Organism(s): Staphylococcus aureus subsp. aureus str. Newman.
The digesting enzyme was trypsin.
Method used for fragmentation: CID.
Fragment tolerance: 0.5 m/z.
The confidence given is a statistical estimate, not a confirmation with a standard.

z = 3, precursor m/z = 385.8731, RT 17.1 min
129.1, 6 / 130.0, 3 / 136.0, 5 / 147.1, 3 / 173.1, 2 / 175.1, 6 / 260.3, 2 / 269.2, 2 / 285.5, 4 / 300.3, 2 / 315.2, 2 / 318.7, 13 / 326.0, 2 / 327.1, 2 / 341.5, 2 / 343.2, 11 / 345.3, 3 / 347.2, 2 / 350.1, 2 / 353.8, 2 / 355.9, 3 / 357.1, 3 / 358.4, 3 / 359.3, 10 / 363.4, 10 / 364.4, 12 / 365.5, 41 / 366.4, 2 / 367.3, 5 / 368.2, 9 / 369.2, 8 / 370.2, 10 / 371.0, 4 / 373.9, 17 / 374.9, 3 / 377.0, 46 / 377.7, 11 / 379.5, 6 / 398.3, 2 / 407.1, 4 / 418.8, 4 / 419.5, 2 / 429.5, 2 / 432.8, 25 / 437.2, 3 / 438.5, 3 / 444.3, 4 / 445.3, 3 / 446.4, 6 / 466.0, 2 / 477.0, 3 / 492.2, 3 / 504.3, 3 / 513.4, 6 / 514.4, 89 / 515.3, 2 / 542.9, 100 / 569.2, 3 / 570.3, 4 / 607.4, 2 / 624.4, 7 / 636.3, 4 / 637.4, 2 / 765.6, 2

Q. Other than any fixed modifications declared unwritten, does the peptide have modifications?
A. No, none to report.

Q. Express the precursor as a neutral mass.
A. By the relation M = (m/z − 1.00728) × 3, M is 1154.597 Da.

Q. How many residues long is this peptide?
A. 10 residues in total.

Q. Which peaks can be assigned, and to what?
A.
m/z 147.1: y1+
m/z 407.1: y3+
m/z 636.3: y5+
m/z 318.7: y5++
m/z 765.6: y6+
m/z 432.8: y7++
m/z 514.4: y8++
m/z 343.2: y8+++
m/z 542.9: y9++
m/z 136.0: immonium Y
m/z 637.4: y5+ isotope

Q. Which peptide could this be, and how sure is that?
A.
  AGYVETKPYK: very high

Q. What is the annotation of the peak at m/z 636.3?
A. m/z 636.3 = y5+; the last 5 residues (TKPYK), charge 1+.

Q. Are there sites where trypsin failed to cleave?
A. It has none.

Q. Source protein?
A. Manganese transport regulator (feoA, A0A0H3K6K5), residues 49 to 58.